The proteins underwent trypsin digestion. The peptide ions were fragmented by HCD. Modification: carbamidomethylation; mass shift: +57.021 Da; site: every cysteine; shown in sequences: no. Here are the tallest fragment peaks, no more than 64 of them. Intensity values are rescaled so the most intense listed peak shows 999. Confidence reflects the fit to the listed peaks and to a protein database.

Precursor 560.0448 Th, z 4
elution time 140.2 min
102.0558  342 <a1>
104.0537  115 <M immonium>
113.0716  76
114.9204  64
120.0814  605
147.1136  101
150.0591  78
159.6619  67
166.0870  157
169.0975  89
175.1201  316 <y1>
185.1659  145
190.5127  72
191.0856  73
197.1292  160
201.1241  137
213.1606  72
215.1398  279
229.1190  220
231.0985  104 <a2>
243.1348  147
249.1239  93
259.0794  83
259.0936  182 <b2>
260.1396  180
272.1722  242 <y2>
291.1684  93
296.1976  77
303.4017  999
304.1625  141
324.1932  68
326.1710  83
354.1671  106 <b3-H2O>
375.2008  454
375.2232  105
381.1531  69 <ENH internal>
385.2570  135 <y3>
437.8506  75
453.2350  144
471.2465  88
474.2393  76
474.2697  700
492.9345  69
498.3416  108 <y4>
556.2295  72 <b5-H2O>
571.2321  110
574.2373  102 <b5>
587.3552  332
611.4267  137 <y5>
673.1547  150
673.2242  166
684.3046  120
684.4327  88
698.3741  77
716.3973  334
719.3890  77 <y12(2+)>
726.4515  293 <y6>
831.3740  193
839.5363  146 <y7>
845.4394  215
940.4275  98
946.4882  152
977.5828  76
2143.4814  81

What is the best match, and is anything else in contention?
EEISDLLSMENHIDLIIPR
Confidence in the match: secure

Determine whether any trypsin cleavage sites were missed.
None present.

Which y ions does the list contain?
y1, y2, y3, y4, y5, y6, y7 and y12.

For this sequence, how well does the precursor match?
The calculated value is m/z 560.0425, and the resulting error is +4.1 ppm.

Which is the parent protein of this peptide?
Delta-1-pyrroline-5-carboxylate synthase (P5CS, Q9VNW6), residues 526 to 544.